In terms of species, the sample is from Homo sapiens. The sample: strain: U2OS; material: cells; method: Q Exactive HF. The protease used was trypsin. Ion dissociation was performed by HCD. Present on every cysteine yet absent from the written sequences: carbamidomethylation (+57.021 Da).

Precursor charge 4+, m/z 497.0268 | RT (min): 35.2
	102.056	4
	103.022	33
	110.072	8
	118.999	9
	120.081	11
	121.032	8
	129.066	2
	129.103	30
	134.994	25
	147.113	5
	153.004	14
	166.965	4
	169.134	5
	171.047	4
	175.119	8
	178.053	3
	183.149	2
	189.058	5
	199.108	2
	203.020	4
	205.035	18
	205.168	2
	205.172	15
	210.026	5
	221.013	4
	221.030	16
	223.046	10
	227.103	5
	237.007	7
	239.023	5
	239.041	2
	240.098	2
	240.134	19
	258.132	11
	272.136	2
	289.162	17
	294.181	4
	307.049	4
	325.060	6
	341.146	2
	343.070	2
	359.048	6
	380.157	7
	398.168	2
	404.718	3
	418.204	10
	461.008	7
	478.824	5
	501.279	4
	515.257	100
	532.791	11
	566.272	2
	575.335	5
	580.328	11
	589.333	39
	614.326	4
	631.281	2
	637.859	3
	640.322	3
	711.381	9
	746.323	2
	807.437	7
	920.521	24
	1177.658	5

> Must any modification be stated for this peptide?
None to report.

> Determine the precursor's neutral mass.
M = (m/z − 1.00728) × 4 = 1984.078 Da.

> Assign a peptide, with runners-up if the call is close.
EKPVVRPEEIPPVPENR (prob. 0.99)

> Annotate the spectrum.
- y4, 515.26
- b10^2, 589.33
- b2-18, 240.13
- y2, 289.16
- y4^2, 258.13
- b10-18^2, 580.33
- b9^2, 532.79
- y3, 418.20
- y6, 711.38
- y1, 175.12
- y14-17^2, 807.44
- b10, 1177.66
- internal PE, 227.10
- internal PPV, 294.18
- y5, 614.33
- a1, 102.06
- y7^2, 404.72
- b11^2, 637.86
- internal PE-28, 199.11
- internal PEN, 341.15
- y2-17, 272.14

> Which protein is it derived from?
NK-tumor recognition protein (NKTR, P30414), residues 278 to 294.

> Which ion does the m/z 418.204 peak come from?
m/z 418.204 = y3; the last 3 residues (ENR), charge 1+.